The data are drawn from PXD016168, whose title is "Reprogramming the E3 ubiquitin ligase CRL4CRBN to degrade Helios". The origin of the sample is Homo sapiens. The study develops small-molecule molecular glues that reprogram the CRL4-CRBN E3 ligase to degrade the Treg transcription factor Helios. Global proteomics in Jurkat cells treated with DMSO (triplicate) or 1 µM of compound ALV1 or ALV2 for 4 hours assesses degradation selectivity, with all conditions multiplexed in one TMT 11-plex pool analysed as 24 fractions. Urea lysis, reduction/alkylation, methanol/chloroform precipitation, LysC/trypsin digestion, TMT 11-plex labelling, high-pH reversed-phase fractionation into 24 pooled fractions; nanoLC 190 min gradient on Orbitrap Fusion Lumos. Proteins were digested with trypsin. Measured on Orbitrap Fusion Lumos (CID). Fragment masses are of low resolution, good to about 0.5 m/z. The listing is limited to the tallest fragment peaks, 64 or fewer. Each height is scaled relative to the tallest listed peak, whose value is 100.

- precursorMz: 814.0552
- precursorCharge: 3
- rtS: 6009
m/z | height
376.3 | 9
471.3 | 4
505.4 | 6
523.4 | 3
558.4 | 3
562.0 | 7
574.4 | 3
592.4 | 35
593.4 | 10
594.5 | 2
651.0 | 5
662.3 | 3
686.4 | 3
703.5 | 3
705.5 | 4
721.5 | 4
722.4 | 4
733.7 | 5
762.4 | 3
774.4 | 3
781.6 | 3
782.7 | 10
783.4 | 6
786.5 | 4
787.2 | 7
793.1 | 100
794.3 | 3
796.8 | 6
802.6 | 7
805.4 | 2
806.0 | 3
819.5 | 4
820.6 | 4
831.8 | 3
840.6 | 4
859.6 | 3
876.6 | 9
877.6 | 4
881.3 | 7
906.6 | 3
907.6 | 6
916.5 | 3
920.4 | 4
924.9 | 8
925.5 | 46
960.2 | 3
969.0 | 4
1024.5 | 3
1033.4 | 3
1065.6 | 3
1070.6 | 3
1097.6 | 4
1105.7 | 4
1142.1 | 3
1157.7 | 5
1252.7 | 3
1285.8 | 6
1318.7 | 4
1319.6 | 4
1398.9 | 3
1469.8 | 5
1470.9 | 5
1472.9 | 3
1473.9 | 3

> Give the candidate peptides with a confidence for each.
ENDENC[+57.0215]GPTTTVFVGNISEK[+229.1629], probability 0.99

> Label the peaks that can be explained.
| m/z | ion |
|---|---|
| 376.3 | y(1) |
| 505.4 | y(2) |
| 592.4 | y(3) |
| 593.4 | y(3) M+1 |
| 705.5 | y(4) |
| 782.7 | b(14)++ |
| 819.5 | y(5) |
| 876.6 | y(6) |
| 877.6 | y(6) M+1 |
| 1318.7 | b(12) |

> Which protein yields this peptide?
RNA-binding protein 25 (RBM25, P49756), residues 78 to 97.

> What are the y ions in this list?
y1, y2, y3, y4, y5 and y6.

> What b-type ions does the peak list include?
b12 and b14.